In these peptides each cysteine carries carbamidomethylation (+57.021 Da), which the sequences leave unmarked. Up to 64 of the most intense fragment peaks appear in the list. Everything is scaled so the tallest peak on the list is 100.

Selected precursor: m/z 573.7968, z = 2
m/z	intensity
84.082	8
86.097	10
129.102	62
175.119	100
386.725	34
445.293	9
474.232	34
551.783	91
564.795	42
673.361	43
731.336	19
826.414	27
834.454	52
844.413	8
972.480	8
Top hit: TTRDQEIQR (99%)
Modifications: none
Formula: C45H79N17O18
Theoretical neutral mass: 1145.5789 Da
Precursor mass error: +0.1 ppm
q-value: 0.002
Protein: Long-chain acyl-CoA thioester hydrolase family protein (PP_1466, Q88MV2)
Location: 2-10
Species: Pseudomonas putida
Stretches of unproven order: T1-D4, Q5-E6
What each peak is:
- y1, 175.119
- y5, 673.361
- b4, 474.232
- b6, 731.336
- b7, 844.413
- b8, 972.480
- b7-H2O, 826.414
- parent-H2O++, 564.795
- imm. L/I, 86.097

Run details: The specimen is from Pseudomonas putida KT2440. enzyme=trypsin. Instrument: LTQ Orbitrap XL.